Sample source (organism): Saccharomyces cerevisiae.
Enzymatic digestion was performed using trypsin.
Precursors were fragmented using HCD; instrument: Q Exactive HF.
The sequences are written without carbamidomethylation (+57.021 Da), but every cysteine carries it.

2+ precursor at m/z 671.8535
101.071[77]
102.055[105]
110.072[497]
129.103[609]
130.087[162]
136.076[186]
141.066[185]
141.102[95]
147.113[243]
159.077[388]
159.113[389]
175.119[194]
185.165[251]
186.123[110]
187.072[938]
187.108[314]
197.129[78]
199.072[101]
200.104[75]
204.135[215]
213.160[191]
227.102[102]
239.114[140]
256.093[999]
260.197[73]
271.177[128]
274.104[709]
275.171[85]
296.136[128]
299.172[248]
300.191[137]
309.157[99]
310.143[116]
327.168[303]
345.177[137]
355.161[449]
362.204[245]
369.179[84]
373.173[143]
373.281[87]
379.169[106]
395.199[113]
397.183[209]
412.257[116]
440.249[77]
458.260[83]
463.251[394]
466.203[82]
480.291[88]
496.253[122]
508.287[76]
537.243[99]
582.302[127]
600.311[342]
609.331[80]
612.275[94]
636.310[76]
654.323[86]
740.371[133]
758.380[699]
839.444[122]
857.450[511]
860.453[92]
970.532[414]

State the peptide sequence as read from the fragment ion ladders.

At charge 2+, a precursor m/z of 671.8535 gives a neutral mass of 1341.692 Da.

With water plus a proton (19.018) as the starting point, the y ladder from the C-terminus reads:
y1 147.113: +128.095 = K
y2 204.135: +57.022 = G
y3 275.171: +71.036 = A
y4 362.204: +87.033 = S
y5 463.251: +101.047 = T
y6 600.311: +137.060 = H
y8 758.380: +158.069 = a gap consistent with A + S, or G + T
y9 857.450: +99.070 = V
y10 970.532: +113.082 = L/I
End of the y ladder to MH+: 372.17 = a mass that would fit W + W

Series: b; read from: N-terminus; start: a proton (1.007):
b(n) 187.072: +186.065 = a gap consistent with W, or A + D, or E + G
b(n) 274.104: +87.032 = S
b(n) 373.173: +99.069 = V

Reading, N- to C-terminus: [gap 186.065]SVLV[gap 158.069]HTSAGK (unresolved stretches are given as masses). Leu and Ile weigh the same, so both are written L.

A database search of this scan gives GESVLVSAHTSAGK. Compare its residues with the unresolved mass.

186.065 = GE (calculated 186.064)
158.069 = SA (calculated 158.069)
Peptide mass: 1341.689 Da (calculated).

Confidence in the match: 0.99
Peak labels: 147.113 is y1, 204.135 is y2, 275.171 is y3, 362.204 is y4, 463.251 is y5, 600.311 is y6, 758.380 is y8, 857.450 is y9, 970.532 is y10, 187.072 is b2, 274.104 is b3, 373.173 is b4, 129.103 is y1-H2O, 130.087 is y1-NH3, 186.123 is y2-H2O, 187.108 is y2-NH3, 345.177 is y4-NH3, 582.302 is y6-H2O, 654.323 is y7-NH3, 740.371 is y8-H2O, 839.444 is y9-H2O, 256.093 is b3-H2O, 355.161 is b4-H2O, 159.077 is a2, 185.165 is internal VL-CO, 213.160 is internal VL, 239.114 is internal HT, 296.136 is internal SAH, 300.191 is internal SVL, 397.183 is internal SAHT, 102.055 is Imm-E, 110.072 is Imm-H